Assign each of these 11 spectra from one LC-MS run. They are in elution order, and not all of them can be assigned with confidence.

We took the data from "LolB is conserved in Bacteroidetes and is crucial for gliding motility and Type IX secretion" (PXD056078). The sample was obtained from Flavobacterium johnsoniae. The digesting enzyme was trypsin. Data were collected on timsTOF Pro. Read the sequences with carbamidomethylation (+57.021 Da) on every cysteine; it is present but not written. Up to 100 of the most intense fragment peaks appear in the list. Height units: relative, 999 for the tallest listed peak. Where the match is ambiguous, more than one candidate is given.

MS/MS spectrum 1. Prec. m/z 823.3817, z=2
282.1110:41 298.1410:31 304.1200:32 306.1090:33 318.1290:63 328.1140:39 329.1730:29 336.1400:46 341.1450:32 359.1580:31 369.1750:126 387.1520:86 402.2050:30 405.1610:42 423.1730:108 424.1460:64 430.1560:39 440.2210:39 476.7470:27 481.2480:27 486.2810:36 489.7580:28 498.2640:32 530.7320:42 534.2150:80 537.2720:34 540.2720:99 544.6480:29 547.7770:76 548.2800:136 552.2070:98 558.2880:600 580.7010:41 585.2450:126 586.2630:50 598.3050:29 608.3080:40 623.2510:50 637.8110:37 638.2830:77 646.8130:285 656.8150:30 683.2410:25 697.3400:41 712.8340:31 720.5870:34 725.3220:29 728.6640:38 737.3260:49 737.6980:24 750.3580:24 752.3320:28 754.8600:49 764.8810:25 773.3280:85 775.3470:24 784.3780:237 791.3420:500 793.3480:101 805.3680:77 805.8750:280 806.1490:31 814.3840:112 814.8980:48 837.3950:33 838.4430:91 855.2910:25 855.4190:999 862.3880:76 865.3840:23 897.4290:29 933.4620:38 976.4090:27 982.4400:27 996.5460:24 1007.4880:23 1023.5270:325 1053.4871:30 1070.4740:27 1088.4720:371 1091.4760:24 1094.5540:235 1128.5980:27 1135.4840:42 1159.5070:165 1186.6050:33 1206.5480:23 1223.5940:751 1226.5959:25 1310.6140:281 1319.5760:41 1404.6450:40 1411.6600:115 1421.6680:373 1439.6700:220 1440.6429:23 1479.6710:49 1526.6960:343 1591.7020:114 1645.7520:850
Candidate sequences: {"KAEGTAPEAPAAESEST": "confident, 99%"}
Theoretical neutral mass: 1644.7479 Da
Share of listed intensity explained: 72%
Bond coverage: 11 of 16
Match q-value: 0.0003
Species: Flavobacterium johnsoniae
Residues the ladder does not order: K1-T5, P7-E8
Fragment ions: {"int APE": 298.14, "y3-H2O+": 318.13, "y3+": 336.14, "int AEGT": 359.16, "b4-NH3+": 369.18, "y4-H2O+": 405.16, "y4+": 423.17, "b10++": 476.75, "b6-H2O+": 540.27, "b12++": 547.78, "y5+": 552.21, "b6+": 558.29, "y6+": 623.25, "b14-H2O++": 646.81, "b16-H2O++": 754.86, "y8-H2O+": 773.33, "b8+": 784.38, "y8+": 791.34, "prec-H2O++": 814.38, "b9-H2O+": 837.40, "b9+": 855.42, "y9+": 862.39, "b11+": 1023.53, "y11-H2O+": 1070.47, "y11+": 1088.47, "b12+": 1094.55, "y12+": 1159.51, "b13-NH3+": 1206.55, "b13+": 1223.59, "b14+": 1310.61, "a15+": 1411.66, "b15-H2O+": 1421.67, "b15+": 1439.67, "b16+": 1526.70, "prec+": 1645.75}

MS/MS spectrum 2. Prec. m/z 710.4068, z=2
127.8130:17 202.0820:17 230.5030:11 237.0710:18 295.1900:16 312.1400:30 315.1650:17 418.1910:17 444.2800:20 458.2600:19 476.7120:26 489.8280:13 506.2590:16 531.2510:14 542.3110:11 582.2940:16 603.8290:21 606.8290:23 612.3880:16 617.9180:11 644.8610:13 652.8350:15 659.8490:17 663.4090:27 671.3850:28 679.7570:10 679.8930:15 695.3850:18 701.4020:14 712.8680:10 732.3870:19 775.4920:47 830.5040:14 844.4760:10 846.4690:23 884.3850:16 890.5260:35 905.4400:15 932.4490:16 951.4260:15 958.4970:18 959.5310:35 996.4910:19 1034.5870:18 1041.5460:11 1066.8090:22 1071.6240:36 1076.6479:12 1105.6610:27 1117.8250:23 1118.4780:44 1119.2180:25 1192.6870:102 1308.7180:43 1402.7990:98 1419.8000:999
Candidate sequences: {"INSSKDLTVLTTK": "likely, 65%"}
Fragment ions: {"b3+": 315.17, "y4-H2O+": 444.28, "y12-H2O++": 644.86, "prec-H2O++": 701.40, "y7+": 775.49, "y8+": 890.53, "b10+": 1071.62, "y10+": 1105.66, "y11+": 1192.69}

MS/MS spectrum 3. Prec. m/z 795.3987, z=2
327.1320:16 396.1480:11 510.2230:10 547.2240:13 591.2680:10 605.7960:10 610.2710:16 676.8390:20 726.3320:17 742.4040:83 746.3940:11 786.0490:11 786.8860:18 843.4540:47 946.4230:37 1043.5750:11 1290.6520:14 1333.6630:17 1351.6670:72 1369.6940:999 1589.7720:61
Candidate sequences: {"GYPN(deam)NSLTPIIEDR": "possible, 40%", "GYPNN(deam)SLTPIIEDR": "unlikely, 35%"}
Too few site-determining ions to place the modification firmly.
Fragment ions (first sequence): {"int PN(deam)N": 327.13, "b5+": 547.22, "y12-NH3++": 676.84, "y6+": 742.40, "prec-NH3++": 786.89, "y7+": 843.45, "y9+": 1043.58, "y12-H2O+": 1351.67, "y12+": 1369.69, "prec+": 1589.77}

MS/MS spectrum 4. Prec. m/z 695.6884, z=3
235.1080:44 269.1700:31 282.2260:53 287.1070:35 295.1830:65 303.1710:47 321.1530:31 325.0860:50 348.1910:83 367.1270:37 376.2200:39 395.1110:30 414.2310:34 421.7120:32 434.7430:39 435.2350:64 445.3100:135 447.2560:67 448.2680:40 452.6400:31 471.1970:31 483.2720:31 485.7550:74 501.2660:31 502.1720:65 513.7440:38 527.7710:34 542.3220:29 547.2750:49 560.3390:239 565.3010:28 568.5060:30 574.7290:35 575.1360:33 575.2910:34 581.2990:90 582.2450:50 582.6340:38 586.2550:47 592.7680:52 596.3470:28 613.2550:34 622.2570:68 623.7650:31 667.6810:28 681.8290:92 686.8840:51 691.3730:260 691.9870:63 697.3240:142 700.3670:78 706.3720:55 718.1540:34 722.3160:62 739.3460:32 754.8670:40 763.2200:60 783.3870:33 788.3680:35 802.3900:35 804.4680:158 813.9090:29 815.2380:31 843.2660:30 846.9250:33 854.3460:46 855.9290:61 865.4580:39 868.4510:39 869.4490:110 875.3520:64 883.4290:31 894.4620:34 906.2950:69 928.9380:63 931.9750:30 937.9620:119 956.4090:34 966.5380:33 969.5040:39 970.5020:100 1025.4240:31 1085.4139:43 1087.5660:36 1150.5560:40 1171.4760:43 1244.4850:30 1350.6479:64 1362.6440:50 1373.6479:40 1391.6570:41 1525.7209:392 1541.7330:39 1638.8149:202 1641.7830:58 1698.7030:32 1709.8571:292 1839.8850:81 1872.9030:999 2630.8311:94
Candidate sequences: {"VIYAIYNDDDVLMN(deam)AVKK": "probable, 95%"}
Theoretical neutral mass: 2084.0500 Da
Share of listed intensity explained: 45%
Bond coverage: 9 of 17
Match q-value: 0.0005
Species: Flavobacterium johnsoniae
Residues the ladder does not order: V1-I2, N7-V11, A15-K18
Fragment ions: {"int YA": 235.11, "int IYA": 348.19, "b3+": 376.22, "int N(deam)AVK": 414.23, "y4+": 445.31, "b4+": 447.26, "y9-NH3++": 501.27, "b5-H2O+": 542.32, "b5+": 560.34, "y12++": 681.83, "y6+": 691.37, "y7+": 804.47, "y15-NH3++": 846.93, "y12+": 1362.64, "b13+": 1525.72, "y14+": 1638.81, "y15+": 1709.86, "y16+": 1872.90}

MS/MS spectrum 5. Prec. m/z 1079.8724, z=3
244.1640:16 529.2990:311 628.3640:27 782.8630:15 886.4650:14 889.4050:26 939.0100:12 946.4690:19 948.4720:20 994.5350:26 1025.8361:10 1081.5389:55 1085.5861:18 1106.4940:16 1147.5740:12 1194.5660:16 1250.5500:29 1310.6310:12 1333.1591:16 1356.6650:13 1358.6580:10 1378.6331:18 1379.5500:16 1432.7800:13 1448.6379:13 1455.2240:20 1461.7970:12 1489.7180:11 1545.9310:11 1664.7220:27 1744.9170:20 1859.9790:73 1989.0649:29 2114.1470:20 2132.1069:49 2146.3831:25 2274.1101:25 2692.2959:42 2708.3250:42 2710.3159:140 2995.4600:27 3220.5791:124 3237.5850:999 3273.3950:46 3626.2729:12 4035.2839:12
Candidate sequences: {"EFVFVNN(deam)GTKPLIITNAQGSCGCTVPTSPK": "likely, 70%", "EFVFVN(deam)NGTKPLIITNAQGSCGCTVPTSPK": "unlikely, 15%"}
Too few site-determining ions to place the modification firmly.
Species: Flavobacterium johnsoniae
Fragment ions (first sequence): {"y2+": 244.16, "y5+": 529.30, "y6+": 628.36, "b16-NH3++": 886.47, "y17++": 889.41, "y9+": 946.47, "b18++": 994.54, "y10+": 1106.49, "y12+": 1250.55, "y13+": 1378.63, "y16+": 1664.72, "b17+": 1859.98, "b20+": 2132.11, "b21-H2O+": 2274.11, "b25-NH3+": 2692.30, "prec+": 3237.59}

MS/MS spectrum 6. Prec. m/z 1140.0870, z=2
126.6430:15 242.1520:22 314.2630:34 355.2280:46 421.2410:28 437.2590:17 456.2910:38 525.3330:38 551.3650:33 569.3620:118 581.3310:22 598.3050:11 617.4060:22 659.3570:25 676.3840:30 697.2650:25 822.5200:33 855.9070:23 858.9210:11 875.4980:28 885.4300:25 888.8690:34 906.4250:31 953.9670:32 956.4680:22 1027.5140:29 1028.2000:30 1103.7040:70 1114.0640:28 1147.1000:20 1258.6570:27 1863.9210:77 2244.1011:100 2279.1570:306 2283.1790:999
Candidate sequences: {"LLQLTPGVQNSGDAN(deam)GYLYVR": "likely, 70%"}
Fragment ions: {"b3+": 355.23, "y3+": 437.26, "b5-H2O+": 551.37, "b5+": 569.36, "b8+": 822.52, "y16++": 855.91, "y7+": 885.43, "y17++": 906.43, "y18-H2O++": 953.97, "y8+": 956.47, "prec+": 2279.16}

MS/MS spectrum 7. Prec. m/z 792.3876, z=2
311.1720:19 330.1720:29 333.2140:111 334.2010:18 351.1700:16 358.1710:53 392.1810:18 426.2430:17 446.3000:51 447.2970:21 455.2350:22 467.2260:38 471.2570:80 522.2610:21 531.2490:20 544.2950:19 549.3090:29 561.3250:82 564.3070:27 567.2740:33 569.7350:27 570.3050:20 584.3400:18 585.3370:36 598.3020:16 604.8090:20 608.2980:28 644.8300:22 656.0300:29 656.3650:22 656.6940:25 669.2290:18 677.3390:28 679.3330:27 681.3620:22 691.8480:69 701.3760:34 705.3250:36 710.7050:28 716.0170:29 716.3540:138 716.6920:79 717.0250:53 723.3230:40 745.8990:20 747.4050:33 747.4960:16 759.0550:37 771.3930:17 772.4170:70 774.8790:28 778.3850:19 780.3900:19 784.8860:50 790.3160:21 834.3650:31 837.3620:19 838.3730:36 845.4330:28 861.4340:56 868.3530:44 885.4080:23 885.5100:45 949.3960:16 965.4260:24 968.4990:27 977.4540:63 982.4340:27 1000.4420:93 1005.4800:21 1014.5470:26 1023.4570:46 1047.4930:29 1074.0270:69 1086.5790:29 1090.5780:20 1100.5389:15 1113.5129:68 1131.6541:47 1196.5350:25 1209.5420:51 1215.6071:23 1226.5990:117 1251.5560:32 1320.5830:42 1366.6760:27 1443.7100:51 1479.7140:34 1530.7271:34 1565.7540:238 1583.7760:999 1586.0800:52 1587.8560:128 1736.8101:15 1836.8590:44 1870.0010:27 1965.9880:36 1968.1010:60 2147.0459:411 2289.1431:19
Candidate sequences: {"SNGVILDNWDLSVK with an aluminium ion in place of three protons (+23.958 Da) (unlocalised)": "probable, 90%"}
Species: Flavobacterium johnsoniae
Fragment ions: {"y3+": 333.21, "b4+": 358.17, "y4+": 446.30, "b5+": 471.26, "y5-NH3+": 544.30, "y5+": 561.33, "b6+": 584.34, "y12++": 691.85, "b7-H2O+": 705.33, "b7+": 723.32, "y6+": 747.41, "b8+": 837.36, "y7+": 861.43, "y8-H2O+": 982.43, "y8+": 1000.44, "b9+": 1023.46, "y9+": 1113.51, "y10+": 1226.60, "b11+": 1251.56, "b12-H2O+": 1320.58, "y13-NH3+": 1479.71}

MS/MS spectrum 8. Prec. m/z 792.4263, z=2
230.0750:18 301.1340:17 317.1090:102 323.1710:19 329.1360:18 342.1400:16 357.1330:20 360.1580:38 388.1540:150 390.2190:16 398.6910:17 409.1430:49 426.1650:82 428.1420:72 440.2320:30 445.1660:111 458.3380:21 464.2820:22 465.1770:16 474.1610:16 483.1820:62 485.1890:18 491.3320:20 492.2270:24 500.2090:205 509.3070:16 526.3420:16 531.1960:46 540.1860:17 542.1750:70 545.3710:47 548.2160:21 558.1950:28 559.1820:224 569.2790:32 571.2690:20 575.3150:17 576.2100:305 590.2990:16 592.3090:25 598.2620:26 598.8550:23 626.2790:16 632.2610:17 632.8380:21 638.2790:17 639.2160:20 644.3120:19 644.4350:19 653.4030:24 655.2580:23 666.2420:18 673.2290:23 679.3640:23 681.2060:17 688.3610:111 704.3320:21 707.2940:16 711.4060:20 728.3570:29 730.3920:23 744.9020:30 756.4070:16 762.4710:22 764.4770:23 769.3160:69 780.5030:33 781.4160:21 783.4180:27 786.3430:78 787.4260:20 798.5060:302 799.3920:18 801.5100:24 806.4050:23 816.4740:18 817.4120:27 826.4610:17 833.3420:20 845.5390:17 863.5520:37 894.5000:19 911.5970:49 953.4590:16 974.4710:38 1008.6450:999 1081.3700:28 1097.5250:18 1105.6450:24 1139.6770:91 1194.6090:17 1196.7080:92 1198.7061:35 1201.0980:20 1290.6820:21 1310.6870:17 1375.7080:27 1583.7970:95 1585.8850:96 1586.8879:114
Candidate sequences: {"SDNAGMPLPGVSVLVK": "confident, 99%"}
Theoretical neutral mass: 1582.8389 Da
Share of listed intensity explained: 55%
Bond coverage: 9 of 15
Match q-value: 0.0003
Residues the ladder does not order: S1-N3, P9-G10, V13-K16
Fragment ions: {"int DN": 230.08, "b3+": 317.11, "b4+": 388.15, "b5-NH3+": 428.14, "b5+": 445.17, "y4+": 458.34, "y5+": 545.37, "a6+": 548.22, "b6-H2O+": 558.20, "b6-NH3+": 559.18, "b6+": 576.21, "y12++": 598.86, "y6+": 644.44, "b7-H2O+": 655.26, "b8-NH3+": 769.32, "y8-H2O+": 780.50, "prec-H2O++": 783.42, "b8+": 786.34, "y8+": 798.51, "y9+": 911.60, "y10+": 1008.65, "y11+": 1139.68, "y12+": 1196.71}

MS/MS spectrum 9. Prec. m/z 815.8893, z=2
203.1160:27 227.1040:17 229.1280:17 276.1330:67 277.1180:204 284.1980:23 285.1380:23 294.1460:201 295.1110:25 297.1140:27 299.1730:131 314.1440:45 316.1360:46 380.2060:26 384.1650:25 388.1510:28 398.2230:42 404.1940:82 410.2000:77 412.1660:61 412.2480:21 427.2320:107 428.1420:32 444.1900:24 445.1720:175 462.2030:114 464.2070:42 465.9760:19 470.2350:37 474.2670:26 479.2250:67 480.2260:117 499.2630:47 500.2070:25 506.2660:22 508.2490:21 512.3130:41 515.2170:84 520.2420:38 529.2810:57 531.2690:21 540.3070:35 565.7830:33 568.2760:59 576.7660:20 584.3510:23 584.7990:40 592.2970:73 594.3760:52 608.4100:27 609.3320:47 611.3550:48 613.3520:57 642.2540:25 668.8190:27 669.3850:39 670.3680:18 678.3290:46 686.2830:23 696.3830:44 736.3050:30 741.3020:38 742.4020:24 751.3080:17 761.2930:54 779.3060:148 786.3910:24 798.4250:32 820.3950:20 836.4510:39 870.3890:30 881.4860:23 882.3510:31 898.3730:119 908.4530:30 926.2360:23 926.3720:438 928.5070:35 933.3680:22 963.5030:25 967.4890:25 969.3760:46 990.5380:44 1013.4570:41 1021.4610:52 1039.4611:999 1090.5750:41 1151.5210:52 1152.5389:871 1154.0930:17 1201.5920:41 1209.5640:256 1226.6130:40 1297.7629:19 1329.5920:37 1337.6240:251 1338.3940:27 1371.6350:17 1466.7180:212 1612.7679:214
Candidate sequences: {"AN(-nh3)GWETHFIIGQQF": "likely, 70%"}
Fragment ions: {"y2-H2O+": 276.13, "y2-NH3+": 277.12, "int IIG": 284.20, "y2+": 294.15, "int IGQ": 299.17, "int GQQ": 314.14, "a4+": 384.17, "y3-H2O+": 404.19, "b4+": 412.17, "int IGQQ": 427.23, "y4-NH3+": 462.20, "y4+": 479.23, "int THFI": 499.26, "b9++": 520.24, "b10++": 576.77, "b6+": 642.25, "b7-H2O+": 761.29, "b7+": 779.31, "b8+": 926.37, "b9-H2O+": 1021.46, "b9+": 1039.46, "y9+": 1090.58, "b10+": 1152.54, "y10-H2O+": 1201.59, "b11+": 1209.56, "b12+": 1337.62}

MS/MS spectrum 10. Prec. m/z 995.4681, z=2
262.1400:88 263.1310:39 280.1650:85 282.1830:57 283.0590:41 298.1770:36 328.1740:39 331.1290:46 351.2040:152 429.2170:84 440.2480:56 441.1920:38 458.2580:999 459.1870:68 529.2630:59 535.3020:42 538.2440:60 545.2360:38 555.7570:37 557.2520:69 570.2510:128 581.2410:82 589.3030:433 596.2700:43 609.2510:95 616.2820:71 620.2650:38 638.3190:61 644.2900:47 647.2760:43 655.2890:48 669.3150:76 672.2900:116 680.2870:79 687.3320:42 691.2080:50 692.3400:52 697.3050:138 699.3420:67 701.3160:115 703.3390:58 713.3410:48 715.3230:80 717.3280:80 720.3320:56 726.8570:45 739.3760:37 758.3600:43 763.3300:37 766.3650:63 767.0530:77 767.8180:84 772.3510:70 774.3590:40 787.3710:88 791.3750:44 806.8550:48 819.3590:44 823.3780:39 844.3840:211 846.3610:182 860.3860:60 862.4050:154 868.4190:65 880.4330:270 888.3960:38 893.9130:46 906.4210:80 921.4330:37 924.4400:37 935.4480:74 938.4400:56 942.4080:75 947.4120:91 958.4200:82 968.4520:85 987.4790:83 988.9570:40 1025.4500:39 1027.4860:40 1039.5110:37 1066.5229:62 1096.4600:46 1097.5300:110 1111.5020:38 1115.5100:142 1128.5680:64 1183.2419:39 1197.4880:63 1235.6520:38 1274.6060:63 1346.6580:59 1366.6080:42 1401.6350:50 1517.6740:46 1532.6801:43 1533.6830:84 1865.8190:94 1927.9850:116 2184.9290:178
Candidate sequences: {"VDDNLSAFTFYQMPVTAA": "confident, 99%"}
Theoretical neutral mass: 1988.9190 Da
Share of listed intensity explained: 38%
Bond coverage: 9 of 17
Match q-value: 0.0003
Species: Flavobacterium johnsoniae
Residues the ladder does not order: V1-L5, Y11-Q12, P14-V15, T16-A18
Fragment ions: {"y3+": 262.14, "int PVT-H2O": 280.17, "int PVT": 298.18, "int MPVT": 429.22, "y5-H2O+": 440.25, "y5+": 458.26, "a5+": 529.26, "b5+": 557.25, "y6+": 589.30, "b6+": 644.29, "a7+": 687.33, "b7-H2O+": 697.31, "y7-H2O+": 699.34, "b7+": 715.32, "b8-H2O+": 844.38, "b8+": 862.41, "y8+": 880.43, "y9+": 1027.49, "y10-NH3+": 1111.50, "y12+": 1346.66, "b12+": 1401.64, "b13+": 1532.68}

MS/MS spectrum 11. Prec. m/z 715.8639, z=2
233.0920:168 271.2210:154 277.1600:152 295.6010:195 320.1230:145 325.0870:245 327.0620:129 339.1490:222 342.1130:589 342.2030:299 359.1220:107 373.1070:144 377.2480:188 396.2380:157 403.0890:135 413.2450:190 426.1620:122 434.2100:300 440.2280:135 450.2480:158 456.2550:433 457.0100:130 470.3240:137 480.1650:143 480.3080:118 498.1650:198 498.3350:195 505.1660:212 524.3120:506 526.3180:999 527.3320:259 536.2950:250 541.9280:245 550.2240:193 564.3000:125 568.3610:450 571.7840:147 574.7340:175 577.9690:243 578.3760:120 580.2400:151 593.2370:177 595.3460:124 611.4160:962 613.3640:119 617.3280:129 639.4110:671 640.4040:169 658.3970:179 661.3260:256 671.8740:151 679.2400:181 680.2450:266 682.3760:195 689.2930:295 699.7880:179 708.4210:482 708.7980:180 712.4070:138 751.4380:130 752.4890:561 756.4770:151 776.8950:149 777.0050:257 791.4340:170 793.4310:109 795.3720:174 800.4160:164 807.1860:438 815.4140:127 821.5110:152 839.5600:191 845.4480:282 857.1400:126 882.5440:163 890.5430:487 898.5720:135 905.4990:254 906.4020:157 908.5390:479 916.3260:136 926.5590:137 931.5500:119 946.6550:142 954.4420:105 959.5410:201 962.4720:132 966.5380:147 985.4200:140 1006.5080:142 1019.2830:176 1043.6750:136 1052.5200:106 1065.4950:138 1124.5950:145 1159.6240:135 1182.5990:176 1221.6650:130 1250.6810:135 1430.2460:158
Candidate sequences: {"IAIIDILSSYCY": "likely, 70%"}
Fragment ions: {"y2+": 342.11, "y3+": 505.17, "b5+": 526.32, "a6+": 611.42, "b6+": 639.41, "y5+": 679.24, "b7+": 752.49, "b8-H2O+": 821.51, "b9-H2O+": 908.54, "b9+": 926.56}